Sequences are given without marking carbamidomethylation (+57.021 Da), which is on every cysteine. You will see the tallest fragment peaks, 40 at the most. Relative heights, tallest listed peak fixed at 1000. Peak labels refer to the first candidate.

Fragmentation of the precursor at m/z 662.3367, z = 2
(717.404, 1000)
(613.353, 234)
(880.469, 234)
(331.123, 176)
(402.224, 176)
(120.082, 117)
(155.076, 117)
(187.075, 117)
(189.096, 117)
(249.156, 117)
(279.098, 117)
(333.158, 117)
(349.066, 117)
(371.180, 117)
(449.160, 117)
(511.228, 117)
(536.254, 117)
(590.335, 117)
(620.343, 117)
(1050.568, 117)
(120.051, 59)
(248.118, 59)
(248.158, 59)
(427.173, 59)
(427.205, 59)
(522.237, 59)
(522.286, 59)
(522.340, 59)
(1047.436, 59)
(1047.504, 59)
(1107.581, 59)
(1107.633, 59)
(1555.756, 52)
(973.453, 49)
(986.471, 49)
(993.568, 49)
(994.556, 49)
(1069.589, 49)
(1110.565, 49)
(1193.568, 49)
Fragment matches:
620.34  y5
717.40  y6 +P
880.47  y7 +Y
993.57  y8 +L
1050.57  y9 +G
1107.58  y10 +G
331.12  b4
120.08  imm F
First choice: DTGGLYPQFGLR [0.99]
Modified residues: none; Calculated mass: 1322.6619 Da; Explained intensity: 40%; Backbone bonds with an ion: 6 of 11; Protein's organism: Cicer arietinum; Measured neutral mass: 1322.659 Da

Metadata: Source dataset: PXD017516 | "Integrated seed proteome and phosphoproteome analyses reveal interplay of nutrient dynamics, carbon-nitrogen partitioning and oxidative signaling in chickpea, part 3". In terms of species, the sample is from Cicer arietinum. Digested with trypsin. The instrument was TripleTOF 6600.